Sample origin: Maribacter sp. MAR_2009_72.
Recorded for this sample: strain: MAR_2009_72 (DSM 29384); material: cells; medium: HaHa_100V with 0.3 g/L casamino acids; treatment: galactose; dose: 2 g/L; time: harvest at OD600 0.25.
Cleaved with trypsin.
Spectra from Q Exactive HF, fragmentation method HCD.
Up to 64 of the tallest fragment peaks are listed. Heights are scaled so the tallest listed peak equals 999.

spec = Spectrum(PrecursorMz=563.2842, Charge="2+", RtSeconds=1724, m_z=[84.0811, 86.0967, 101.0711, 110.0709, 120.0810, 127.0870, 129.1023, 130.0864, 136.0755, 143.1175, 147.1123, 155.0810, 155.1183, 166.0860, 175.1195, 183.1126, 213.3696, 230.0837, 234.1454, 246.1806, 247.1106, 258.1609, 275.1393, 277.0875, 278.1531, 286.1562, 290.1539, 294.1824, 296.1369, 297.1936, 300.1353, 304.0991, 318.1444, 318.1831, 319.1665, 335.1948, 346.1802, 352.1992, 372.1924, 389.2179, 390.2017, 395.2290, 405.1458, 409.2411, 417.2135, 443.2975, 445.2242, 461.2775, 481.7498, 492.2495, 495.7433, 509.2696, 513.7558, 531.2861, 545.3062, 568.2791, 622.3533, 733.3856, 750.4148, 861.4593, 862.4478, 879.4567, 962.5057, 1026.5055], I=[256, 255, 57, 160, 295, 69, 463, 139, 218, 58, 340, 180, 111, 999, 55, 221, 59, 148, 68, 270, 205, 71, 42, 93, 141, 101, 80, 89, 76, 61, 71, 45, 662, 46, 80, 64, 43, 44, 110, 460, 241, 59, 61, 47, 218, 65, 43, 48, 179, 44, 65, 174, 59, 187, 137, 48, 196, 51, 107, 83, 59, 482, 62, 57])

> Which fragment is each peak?
147.1123 y1 +K
294.1824 y2 +F
395.2290 y3 +T
509.2696 y4 +N
622.3533 y5 +I
750.4148 y6 +Q
879.4567 y7 +E
1026.5055 y8 +M(ox)
513.7558 y8(2+)
247.1106 b2 +VM(ox)
129.1023 y1-H2O
130.0864 y1-NH3
492.2495 y4-NH3
733.3856 y6-NH3
861.4593 y7-H2O
481.7498 y8-CH4SO(2+)
183.1126 b2-CH4SO
531.2861 prec-CH4SO(2+)
405.1458 int. M(ox)EQ
84.0811 imm(K-NH3)
86.0967 imm(L/I)
101.0711 imm(Q)
120.0810 imm(F)

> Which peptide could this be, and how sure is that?
VM(ox)EQINTFK
Certainty: 99%

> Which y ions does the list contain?
y1, y2, y3, y4, y5, y6, y7 and y8.